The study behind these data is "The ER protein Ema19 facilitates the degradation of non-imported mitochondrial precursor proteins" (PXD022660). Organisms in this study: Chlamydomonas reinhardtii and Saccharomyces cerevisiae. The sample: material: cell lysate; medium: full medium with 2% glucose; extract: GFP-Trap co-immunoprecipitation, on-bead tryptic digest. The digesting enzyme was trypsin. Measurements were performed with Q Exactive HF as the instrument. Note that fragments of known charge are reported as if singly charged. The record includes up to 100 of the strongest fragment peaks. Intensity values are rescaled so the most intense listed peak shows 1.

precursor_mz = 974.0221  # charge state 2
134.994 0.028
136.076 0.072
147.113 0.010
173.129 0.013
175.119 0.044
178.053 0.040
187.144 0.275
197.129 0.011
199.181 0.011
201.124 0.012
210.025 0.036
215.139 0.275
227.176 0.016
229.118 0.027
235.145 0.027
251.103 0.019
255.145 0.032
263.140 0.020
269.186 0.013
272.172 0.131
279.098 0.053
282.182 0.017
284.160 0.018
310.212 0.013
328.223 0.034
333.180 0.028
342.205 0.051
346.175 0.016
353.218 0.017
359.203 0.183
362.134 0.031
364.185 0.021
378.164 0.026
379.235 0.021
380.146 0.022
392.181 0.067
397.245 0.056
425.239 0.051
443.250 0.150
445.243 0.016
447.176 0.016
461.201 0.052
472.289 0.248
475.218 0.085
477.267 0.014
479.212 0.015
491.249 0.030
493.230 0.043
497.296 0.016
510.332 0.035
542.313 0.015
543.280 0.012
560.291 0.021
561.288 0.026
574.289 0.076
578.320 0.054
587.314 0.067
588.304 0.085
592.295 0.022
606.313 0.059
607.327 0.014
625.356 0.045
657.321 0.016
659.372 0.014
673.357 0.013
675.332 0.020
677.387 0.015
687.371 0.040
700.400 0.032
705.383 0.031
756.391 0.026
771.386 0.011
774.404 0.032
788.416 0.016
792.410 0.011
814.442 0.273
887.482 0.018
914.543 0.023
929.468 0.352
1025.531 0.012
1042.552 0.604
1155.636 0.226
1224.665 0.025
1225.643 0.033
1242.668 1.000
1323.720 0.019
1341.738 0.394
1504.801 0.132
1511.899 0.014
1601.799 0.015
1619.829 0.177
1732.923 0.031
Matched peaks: 136.076: Imm-Y, 173.129: internal-SI-CO, 175.119: y1, 187.144: a2, 197.129: b2-H2O, 199.181: internal-LL-CO, 201.124: internal-SI, 215.139: b2, 227.176: internal-LL, 229.118: internal-LD, 235.145: internal-YV-CO, 251.103: internal-DY-CO, 255.145: y2-NH3, 263.140: internal-YV, 272.172: y2, 279.098: internal-DY, 310.212: b3-H2O, 328.223: b3, 342.205: internal-LLD, 359.203: y3, 378.164: internal-DYV, 392.181: internal-LDY, 425.239: b4-H2O, 443.250: b4, 472.289: y4, 491.249: internal-LDYV, 578.320: y10++, 587.314: y5, 588.304: b5-H2O, 606.313: b5, 677.387: a6, 687.371: b6-H2O, 700.400: y6, 705.383: b6, 774.404: b7-H2O, 792.410: b7, 814.442: y7, 887.482: b8-H2O, 929.468: y8, 1025.531: y9-NH3, 1042.552: y9, 1155.636: y10, 1224.665: y11-H2O, 1225.643: y11-NH3, 1242.668: y11, 1323.720: y12-H2O, 1341.738: y12, 1504.801: y13, 1619.829: y14, 1732.923: y15
Interpretation: TLLDYVSILDNLDLSPR - confident
Molecular formula: C87H143N21O29
Theoretical neutral mass: 1946.0361 Da
Mass error: -3.3 ppm
Matched intensity: 84%
Backbone bonds with an ion: 15 of 16
Observed mass: 1946.030 Da
Order not shown by the fragments: T1-L2